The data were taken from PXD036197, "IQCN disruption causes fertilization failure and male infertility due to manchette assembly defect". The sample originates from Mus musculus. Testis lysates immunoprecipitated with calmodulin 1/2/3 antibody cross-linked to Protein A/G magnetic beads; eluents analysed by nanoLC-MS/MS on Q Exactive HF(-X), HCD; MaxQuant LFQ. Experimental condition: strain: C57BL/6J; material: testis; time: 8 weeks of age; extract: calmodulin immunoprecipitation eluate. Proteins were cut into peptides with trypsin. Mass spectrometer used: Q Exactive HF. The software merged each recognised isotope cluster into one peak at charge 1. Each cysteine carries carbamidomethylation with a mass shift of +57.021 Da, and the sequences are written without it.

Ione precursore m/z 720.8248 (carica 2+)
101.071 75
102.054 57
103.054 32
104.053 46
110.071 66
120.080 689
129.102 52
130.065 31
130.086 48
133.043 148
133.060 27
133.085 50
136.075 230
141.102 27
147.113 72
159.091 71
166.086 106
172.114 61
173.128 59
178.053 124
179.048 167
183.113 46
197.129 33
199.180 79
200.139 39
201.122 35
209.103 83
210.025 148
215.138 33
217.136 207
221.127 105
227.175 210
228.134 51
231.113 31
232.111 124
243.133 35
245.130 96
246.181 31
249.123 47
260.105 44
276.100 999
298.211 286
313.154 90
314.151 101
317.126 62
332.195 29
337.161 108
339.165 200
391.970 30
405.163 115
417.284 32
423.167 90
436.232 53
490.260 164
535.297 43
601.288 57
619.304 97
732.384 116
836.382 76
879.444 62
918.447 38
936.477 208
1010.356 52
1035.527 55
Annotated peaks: y1 166.086; y2 313.154; b2 209.103; b3 337.161; b4 436.232; b5 535.297; b8 836.382; imm. Q 101.071; imm. E 102.054; imm. H 110.071; imm. F 120.080; imm. Y 136.075
Top candidate: AHQVVEDGYEFF [85%]; else other [15%]
Modifications: none
Explained intensity: 24%
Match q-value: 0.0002
Specificity: one end was not made by the enzyme